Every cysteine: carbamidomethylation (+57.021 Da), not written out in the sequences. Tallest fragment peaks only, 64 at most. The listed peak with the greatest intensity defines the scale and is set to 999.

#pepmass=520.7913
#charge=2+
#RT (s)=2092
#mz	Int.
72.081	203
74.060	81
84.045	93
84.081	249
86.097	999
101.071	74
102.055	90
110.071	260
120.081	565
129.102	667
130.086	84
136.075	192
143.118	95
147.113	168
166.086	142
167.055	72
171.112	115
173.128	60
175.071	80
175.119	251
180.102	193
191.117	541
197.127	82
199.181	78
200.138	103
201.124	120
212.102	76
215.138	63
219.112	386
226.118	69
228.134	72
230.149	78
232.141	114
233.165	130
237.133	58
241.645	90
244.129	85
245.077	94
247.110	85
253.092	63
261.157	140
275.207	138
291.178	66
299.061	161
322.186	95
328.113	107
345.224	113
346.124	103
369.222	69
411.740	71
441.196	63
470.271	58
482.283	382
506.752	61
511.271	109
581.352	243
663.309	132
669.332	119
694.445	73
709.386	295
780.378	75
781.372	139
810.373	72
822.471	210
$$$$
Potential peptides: {"AFLGYVDKK": "99%"}
Molecular formula: C50H77N11O13; Calculated monoisotopic mass: 1039.5702 Da; Error: -2.1 ppm; Cleavages seen: 4 of 8; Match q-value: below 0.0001; Measured neutral mass: 1039.568 Da; Order taken from the database: A1-F2, G4-D7
Peaks accounted for: 72.08 is V immonium | 84.08 is K-NH3 immonium | 86.10 is L/I immonium | 120.08 is F immonium | 129.10 is y1-H2O+ | 130.09 is y1-NH3+ | 136.08 is Y immonium | 147.11 is y1+ | 191.12 is a2+ | 219.11 is b2+ | 275.21 is y2+ | 411.74 is y7++ | 709.39 is y6+ | 822.47 is y7+

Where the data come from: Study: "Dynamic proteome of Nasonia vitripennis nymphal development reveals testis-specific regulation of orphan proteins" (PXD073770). The material is from Nasonia vitripennis. Digestion was done with trypsin. The spectra were recorded on Q Exactive HF.